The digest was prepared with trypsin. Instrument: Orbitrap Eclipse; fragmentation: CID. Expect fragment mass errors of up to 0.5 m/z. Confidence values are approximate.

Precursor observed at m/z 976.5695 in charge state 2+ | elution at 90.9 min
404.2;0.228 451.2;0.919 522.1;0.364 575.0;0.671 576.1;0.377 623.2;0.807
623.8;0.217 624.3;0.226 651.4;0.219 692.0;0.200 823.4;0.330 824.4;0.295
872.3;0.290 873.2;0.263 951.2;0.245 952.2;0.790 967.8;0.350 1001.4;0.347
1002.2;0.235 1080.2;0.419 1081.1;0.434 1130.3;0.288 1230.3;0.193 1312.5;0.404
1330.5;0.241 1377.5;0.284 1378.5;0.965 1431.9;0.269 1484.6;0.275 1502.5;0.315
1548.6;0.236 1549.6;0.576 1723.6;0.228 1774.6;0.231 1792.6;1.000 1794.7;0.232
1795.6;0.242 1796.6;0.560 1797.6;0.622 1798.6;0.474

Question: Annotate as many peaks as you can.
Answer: b1 at 404.2 | y1 at 451.2 | y2 at 522.1 | b3 at 575.0 | y3 at 623.2 | y5 at 823.4 | b6 at 872.3 | y7 at 951.2 | p-H2O++ at 967.8 | b7 at 1001.4 | b7 M+1 at 1002.2 | y8 at 1080.2 | b10 at 1230.3 | b11-NH3 at 1312.5 | y11 at 1377.5 | b13-NH3 at 1484.6 | y13 at 1548.6

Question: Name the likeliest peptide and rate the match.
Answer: (+304.21)-VGNPTVEGATVTAK(+304.21)
Certainty: firm, 99%

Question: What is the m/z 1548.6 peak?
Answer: The ion at m/z 1548.6 is y13, corresponding to the last 13 residues (GNPTVEGATVTAK), charge 1+.

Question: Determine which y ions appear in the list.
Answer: y1, y2, y3, y5, y7, y8, y11 and y13.

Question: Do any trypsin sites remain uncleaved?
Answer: None present.